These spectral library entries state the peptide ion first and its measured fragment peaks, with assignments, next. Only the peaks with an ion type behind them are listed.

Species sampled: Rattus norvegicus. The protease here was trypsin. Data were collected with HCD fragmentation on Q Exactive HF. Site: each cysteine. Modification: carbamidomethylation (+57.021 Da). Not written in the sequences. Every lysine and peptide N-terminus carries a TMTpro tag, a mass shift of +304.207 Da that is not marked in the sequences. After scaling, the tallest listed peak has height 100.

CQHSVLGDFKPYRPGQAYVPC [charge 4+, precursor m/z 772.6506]
<pre>
{120.081, 6} (Imm-F)
{136.076, 14} (Imm-Y)
{179.048, 61} (y1)
{276.101, 100} (y2)
{305.214, 20} (cleaved tag)
{365.685, 17} (b3^2)
{400.196, 21} (b4-H2O^2)
{409.201, 20} (b4^2)
{449.730, 8} (b5-H2O^2)
{458.734, 3} (b5^2)
{465.245, 11} (b1)
{565.309, 5} (a2)
{593.304, 22} (b2)
{730.362, 5} (b3)
{827.109, 3} (b16^3)
{850.789, 4} (b17^3)
{1077.562, 3} (y16-H2O^2)
{1078.059, 7} (y16-NH3^2)
{1201.597, 4} (b8)
</pre>
Conf.: confident, 99%

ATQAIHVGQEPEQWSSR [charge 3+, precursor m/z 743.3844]
<pre>
{158.092, 4} (y1-NH3)
{159.092, 4} (Imm-W)
{175.119, 11} (y1)
{186.087, 3} (int(GQ))
{199.108, 3} (int(EP-CO))
{209.140, 17} (int(HV-CO))
{223.155, 2} (int(IH-CO))
{227.102, 8} (int(EP))
{230.113, 4} (int(TQ))
{237.134, 10} (int(HV))
{240.098, 2} (int(QE-H2O))
{245.124, 3} (y2-NH3)
{251.150, 4} (int(IH))
{258.108, 3} (int(QE))
{262.151, 3} (y2)
{301.150, 3} (int(TQA))
{305.214, 9} (cleaved tag)
{348.256, 3} (a1)
{349.183, 5} (y3)
{355.161, 17} (int(QEP))
{376.251, 19} (b1)
{459.288, 7} (b2-H2O)
{463.772, 13} (b6^2)
{477.299, 11} (b2)
{513.306, 3} (b7^2)
{518.236, 2} (y4-NH3)
{535.262, 6} (y4)
{541.242, 3} (int(PEQW))
{577.363, 6} (a3)
{587.347, 5} (b3-H2O)
{605.357, 49} (b3)
{646.292, 3} (y5-NH3)
{648.400, 11} (a4)
{663.321, 13} (y5)
{676.394, 100} (b4)
{761.484, 9} (a5)
{789.479, 60} (b5)
{871.405, 2} (y7-H2O)
{872.388, 4} (y7-NH3)
{889.416, 39} (y7)
{1000.448, 2} (y8-H2O)
{1018.457, 5} (y8)
{1146.516, 4} (y9)
{1186.513, 3} (y10-NH3)
{1203.538, 35} (y10)
{1302.606, 16} (y11)
{1439.666, 6} (y12)
</pre>
Conf.: confident, 99%

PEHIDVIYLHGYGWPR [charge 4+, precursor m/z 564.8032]
<pre>
{136.076, 25} (Imm-Y)
{158.093, 5} (y1-NH3)
{159.092, 12} (Imm-W)
{167.093, 2} (int(HG-CO))
{175.119, 12} (y1)
{187.108, 7} (int(DV-CO))
{195.088, 7} (int(HG))
{201.124, 2} (int(ID-CO))
{213.160, 2} (int(VI))
{215.103, 11} (int(DV))
{223.155, 5} (int(HI-CO))
{229.119, 5} (int(ID))
{249.160, 4} (int(IY-CO))
{251.150, 5} (int(HI))
{255.145, 23} (y2-NH3)
{272.172, 11} (y2)
{277.155, 4} (int(IY))
{305.215, 17} (cleaved tag)
{328.187, 15} (int(IDV))
{334.688, 35} (b3^2)
{366.177, 3} (int(HID))
{391.230, 7} (b4^2)
{436.712, 12} (y7^2)
{448.744, 100} (b5^2)
{458.252, 2} (y3)
{491.251, 3} (int(DVIY))
{498.278, 31} (b6^2)
{503.315, 13} (a2)
{515.273, 10} (y4)
{531.310, 60} (b2)
{554.820, 7} (b7^2)
{640.375, 5} (a3)
{668.369, 14} (b3)
{678.336, 12} (y5)
{735.358, 53} (y6)
{872.417, 27} (y7)
{896.482, 3} (b5)
{985.501, 9} (y8)
{1148.565, 8} (y9)
</pre>
Conf.: confident, 99%

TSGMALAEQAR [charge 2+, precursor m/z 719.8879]
<pre>
{158.093, 31} (y1-NH3)
{175.119, 100} (y1)
{229.130, 13} (y2-NH3)
{246.156, 13} (y2)
{305.215, 44} (cleaved tag)
{311.135, 7} (int(AEQ-H2O))
{329.146, 10} (int(AEQ))
{347.139, 14} (int(SGMA))
{357.188, 9} (y3-NH3)
{374.215, 62} (y3)
{378.267, 8} (a1)
{406.263, 30} (b1)
{503.258, 10} (y4)
{550.316, 16} (b3)
{557.268, 6} (y5-NH3)
{574.296, 12} (y5)
{653.362, 10} (a4)
{681.357, 42} (b4)
{687.379, 10} (y6)
{752.394, 81} (b5)
{758.416, 14} (y7)
{865.480, 22} (b6)
{936.515, 12} (b7)
{946.478, 14} (y9)
{1033.511, 24} (y10)
{1065.554, 9} (b8)
</pre>
Conf.: confident, 99%

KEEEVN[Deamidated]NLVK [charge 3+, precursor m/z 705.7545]
<pre>
{305.214, 30} (cleaved tag)
{451.320, 100} (y1)
{498.304, 4} (b3^2)
{550.388, 50} (y2)
{562.826, 6} (b4^2)
{663.472, 9} (y3)
{669.873, 9} (b6^2)
{726.895, 12} (b7^2)
{777.515, 4} (y4)
</pre>
Conf.: probable, 95%